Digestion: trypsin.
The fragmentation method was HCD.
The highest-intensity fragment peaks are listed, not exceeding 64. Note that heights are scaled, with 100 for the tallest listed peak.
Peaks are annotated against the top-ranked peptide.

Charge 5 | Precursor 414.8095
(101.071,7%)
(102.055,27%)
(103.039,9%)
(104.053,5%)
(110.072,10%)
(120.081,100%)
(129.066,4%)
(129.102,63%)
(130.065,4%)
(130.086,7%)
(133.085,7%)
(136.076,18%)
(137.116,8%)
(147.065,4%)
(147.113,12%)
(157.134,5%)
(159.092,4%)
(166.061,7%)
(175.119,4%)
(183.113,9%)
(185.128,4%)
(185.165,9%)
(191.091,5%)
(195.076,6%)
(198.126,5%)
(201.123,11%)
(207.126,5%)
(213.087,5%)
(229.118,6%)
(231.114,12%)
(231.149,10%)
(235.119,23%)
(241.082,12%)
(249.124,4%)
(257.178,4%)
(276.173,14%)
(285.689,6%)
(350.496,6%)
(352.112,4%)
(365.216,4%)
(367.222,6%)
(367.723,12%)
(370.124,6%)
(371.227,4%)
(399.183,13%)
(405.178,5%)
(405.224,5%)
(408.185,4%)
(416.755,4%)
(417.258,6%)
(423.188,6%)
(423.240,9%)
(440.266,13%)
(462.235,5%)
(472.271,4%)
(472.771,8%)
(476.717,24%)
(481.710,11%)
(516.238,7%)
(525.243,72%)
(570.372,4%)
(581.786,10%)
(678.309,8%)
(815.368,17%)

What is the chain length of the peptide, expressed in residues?
It contains 16 residues.

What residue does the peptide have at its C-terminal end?
K = lysine.

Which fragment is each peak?
y1 +K 147.113
y3 +WE 462.235
y5 +SE 678.309
y6 +H 815.368
y6 2+ 408.185
y7 2+ +H 476.717
y8 2+ +P 525.243
y8 3+ 350.496
y9 2+ +I 581.786
b2 +KF 276.173
b3 +F 423.240
y1-H2O 129.102
y1-NH3 130.086
y6-H2O 2+ 399.183
y8-H2O 2+ 516.238
b3-H2O 405.224
internal EV-CO 201.123
internal PH-CO 207.126
internal EV 229.118
internal PH 235.119
internal FQE 405.178
Q immonium 101.071
E immonium 102.055
H immonium 110.072
F immonium 120.081
W immonium 159.092

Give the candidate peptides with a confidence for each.
KFFQEEVIPHHSEWEK, probability 99%

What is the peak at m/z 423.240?
That's b3 at m/z 423.240, in other words the first 3 residues (KFF), charge 1+.

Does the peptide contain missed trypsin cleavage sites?
It contains 1, located after K1.

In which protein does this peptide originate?
Long-chain specific acyl-CoA dehydrogenase, mitochondrial (ACADL, P28330), residues 66 to 81.